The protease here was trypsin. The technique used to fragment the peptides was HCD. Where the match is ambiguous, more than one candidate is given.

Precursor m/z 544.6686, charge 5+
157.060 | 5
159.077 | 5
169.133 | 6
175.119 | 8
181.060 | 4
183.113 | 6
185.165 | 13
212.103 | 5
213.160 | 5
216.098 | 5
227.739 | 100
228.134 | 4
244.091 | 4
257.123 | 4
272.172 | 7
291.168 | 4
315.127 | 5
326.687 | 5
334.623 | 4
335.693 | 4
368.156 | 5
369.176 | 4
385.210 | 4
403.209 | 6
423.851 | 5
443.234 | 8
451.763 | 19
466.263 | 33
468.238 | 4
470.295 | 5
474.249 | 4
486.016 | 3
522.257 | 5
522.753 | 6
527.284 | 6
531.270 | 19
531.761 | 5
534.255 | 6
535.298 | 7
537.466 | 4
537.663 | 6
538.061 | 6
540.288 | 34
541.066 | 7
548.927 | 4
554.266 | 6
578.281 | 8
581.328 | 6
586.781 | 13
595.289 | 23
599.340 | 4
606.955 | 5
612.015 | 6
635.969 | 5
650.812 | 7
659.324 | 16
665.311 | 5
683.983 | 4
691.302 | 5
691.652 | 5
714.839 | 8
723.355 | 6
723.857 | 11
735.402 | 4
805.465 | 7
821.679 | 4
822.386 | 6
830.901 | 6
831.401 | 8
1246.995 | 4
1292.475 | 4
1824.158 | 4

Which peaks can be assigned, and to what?
y1 +R 175.119 | y4 +PGN 443.234 | y5 +P 540.288 | y7++ +QH 403.209 | y9++ +QQ 531.270 | y10++ +Q 595.289 | y11++ +Q 659.324 | y12++ +Q 723.355 | y14++ +SQ 830.901 | y14+++ 554.266 | y16+++ +SA 606.955 | y17+++ +S 635.969 | y19+++ +GS 683.983 | b2 +VL 213.160 | b4 +DG 385.210 | b6 +LT 599.340 | y9-NH3++ 522.753 | y10-NH3++ 586.781 | y11-NH3++ 650.812 | y12-NH3++ 714.839 | y14-NH3++ 822.386 | b6-H2O 581.328 | a2 185.165 | prec-H2O^5 541.066 | internal-AGS 216.098 | y14++ iso1 831.401

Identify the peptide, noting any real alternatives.
VLDGLTAGSSSASQQQQQQQHPPGNR, probability 0.99